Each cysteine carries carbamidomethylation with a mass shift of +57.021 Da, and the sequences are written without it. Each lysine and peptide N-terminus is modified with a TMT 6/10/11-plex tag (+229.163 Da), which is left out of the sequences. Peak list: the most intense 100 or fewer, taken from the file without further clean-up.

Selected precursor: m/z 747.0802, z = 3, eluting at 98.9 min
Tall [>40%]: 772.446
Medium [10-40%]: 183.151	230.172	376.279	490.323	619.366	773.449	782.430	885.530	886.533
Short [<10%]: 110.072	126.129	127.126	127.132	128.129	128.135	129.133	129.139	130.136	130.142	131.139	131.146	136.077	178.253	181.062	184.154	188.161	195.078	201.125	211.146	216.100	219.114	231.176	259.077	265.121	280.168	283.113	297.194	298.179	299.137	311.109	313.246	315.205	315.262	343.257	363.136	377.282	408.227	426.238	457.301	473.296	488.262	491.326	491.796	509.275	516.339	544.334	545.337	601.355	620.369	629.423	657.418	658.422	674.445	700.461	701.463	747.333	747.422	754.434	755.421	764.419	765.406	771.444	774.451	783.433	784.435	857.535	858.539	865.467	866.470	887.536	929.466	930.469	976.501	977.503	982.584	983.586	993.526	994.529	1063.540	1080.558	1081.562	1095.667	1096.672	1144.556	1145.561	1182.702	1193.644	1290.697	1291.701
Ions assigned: y1 at 376.28, y2 at 490.32, y3 at 619.37, y4 at 782.43, y5 at 929.47, y7 at 1144.56, b1 at 343.26, b2 at 457.30, b3 at 544.33, b4 at 657.42, b5 at 772.45, b6 at 885.53, b7 at 982.58, b8 at 1095.67, b9 at 1182.70, y2-NH3 at 473.30, y3-H2O at 601.36, y4-H2O at 764.42, y4-NH3 at 765.41, y5-CH4SO at 865.47, y6-CH4SO at 993.53, y7-CH4SO at 1080.56, y8-CH4SO at 1193.64, y9-CH4SO at 1290.70, b5-H2O at 754.43, b5-NH3 at 755.42, a1 at 315.26, a3 at 516.34, a4 at 629.42, a6 at 857.54, IP-CO internal at 183.15, SL internal at 201.13, IP internal at 211.15, SQ internal at 216.10, PIS-H2O internal at 280.17, M[+15.9949]Y-CO internal at 283.11, PIS internal at 298.18, M[+15.9949]Y internal at 311.11, SQM[+15.9949] internal at 363.14, PISQ internal at 426.24, immonium Y at 136.08, intact tag at 230.17, tag reporter at 126.13, tag reporter at 127.13, tag reporter at 127.13, tag reporter at 128.13, tag reporter at 128.14, tag reporter at 129.13, tag reporter at 129.14, tag reporter at 130.14, tag reporter at 130.14, tag reporter at 131.14, tag reporter at 131.15, IP-CO internal 13C at 184.15, intact tag 13C at 231.18, y1 13C at 377.28, y2 13C at 491.33, b3 13C at 545.34, y3 13C at 620.37, b4 13C at 658.42, b5 13C at 773.45, b5 13C2 at 774.45, y4 13C at 783.43, y4 13C2 at 784.44, a6 13C at 858.54, y5-CH4SO 13C at 866.47, b6 13C at 886.53, b6 13C2 at 887.54, y5 13C at 930.47, b7 13C at 983.59, y6-CH4SO 13C at 994.53, y7-CH4SO 13C at 1081.56, b8 13C at 1096.67, y7 13C at 1145.56, y9-CH4SO 13C at 1291.70
Ranked matches: {"INSLDIPISQM[+15.9949]YENK": 0.99}
Modifications: oxidation on M11
Calculated monoisotopic mass: 2238.1972 Da
Precursor mass error: +9.6 ppm
Bond coverage: 14 of 14
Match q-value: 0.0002
Observed mass: 2238.219 Da
Stretches of unproven order: none

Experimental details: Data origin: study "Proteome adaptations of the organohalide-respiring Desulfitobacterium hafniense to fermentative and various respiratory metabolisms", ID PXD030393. organism=Desulfitobacterium hafniense DCB-2. The sample: strain: DCB-2; material: cells; extract: OFF-Gel peptide fraction; fraction: 02. enzyme=trypsin. Instrument: Orbitrap Fusion Lumos (fragmentation by HCD).